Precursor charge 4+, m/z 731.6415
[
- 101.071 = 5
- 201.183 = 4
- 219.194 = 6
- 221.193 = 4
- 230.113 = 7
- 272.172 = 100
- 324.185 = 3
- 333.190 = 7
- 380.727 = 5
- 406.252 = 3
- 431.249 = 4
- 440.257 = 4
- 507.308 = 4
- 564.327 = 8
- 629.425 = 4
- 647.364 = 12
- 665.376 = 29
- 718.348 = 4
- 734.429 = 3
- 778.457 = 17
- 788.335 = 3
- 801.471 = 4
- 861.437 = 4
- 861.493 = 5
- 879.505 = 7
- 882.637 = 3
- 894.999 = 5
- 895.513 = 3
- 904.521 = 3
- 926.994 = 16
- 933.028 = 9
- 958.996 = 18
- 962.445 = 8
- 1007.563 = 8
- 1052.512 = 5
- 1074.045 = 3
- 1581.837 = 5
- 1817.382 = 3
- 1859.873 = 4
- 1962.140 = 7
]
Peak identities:
272.17	y2
718.35	y6
962.45	y8
959.00	y15++
406.25	b1
507.31	b2
564.33	b3
665.38	b4
778.46	b5
879.51	b6
1007.56	b7
904.52	b12++
933.03	b13++
1052.51	y10-CH4SO
926.99	y15-CH4SO++
647.36	b4-H2O
861.49	b6-H2O
895.51	b12-H2O++
230.11	int TQ
629.43	int PVK[iTRAQ8plex]
801.47	int PVK[iTRAQ8plex]GD
101.07	imm(Q)
Best match: [iTRAQ8plex]-TTGTITQPVK[iTRAQ8plex]GDGPPM[Oxidation]AM[Oxidation]IDPR (probable, 85%); [iTRAQ8plex]-TTGTITQPVK[iTRAQ8plex]GDGPP[Oxidation]MAM[Oxidation]IDPR (unlikely, 15%)
The fragments leave the site open.
Formula: C111[13C]14H211N33[15N]2O40S2 | Theoretical neutral mass: 2922.5404 Da | Order taken from the database: P8-D12, P15-M16, A17-D20, P21-R22

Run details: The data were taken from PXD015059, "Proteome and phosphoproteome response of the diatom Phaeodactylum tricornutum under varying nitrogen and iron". The specimen is from Phaeodactylum tricornutum. Trypsin digestion, iTRAQ 8-plex labelling, fractionation, IMAC phosphopeptide enrichment for phospho runs, LC-MS/MS on LTQ Orbitrap Velos or Velos Pro. The sample: material: cells; fraction: fraction 3. The instrument in this experiment was LTQ Orbitrap Velos.